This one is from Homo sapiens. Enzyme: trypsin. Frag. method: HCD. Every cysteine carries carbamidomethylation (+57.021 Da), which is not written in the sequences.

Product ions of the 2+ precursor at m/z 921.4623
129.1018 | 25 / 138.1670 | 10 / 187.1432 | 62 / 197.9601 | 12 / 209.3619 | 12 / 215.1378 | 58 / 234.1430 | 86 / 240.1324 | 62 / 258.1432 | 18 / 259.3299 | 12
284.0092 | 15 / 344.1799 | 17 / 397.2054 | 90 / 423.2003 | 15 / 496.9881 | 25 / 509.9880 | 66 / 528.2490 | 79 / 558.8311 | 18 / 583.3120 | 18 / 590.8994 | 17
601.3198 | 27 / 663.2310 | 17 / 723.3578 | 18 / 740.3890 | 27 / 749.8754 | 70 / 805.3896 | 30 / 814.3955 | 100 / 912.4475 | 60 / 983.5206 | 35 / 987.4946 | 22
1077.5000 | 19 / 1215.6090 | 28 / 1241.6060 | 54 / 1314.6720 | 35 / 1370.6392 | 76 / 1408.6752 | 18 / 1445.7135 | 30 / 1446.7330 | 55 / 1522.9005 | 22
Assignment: TLEKEEEKDLVMYSK
Conf.: 0.99
Modified residues: none; Chemical formula: C80H132N18O29S; Precursor mass error: -1.5 ppm; Matched intensity: 77%; Protein: M-phase inducer phosphatase 2 (CDC25B, P30305); Location: 300-314; Taxon: Homo sapiens; Order not fixed by the main ion series: T1-L2, S14-K15
Assigned peaks:
814.3955 y13++
397.2054 y3
234.1430 y2
528.2490 y4
1370.6392 y11
749.8754 y12++
240.1324 EK-H2O internal
187.1432 a2
912.4475 precursor-H2O++
215.1378 b2
1241.6060 y10
1314.6720 b11
983.5206 y8
805.3896 y13-H2O++
1445.7135 b12
1215.6090 b10
601.3198 b5
740.3890 y6
129.1018 y1-H2O
987.4946 b8
583.3120 b5-H2O
258.1432 EK internal
723.3578 b12++
344.1799 b3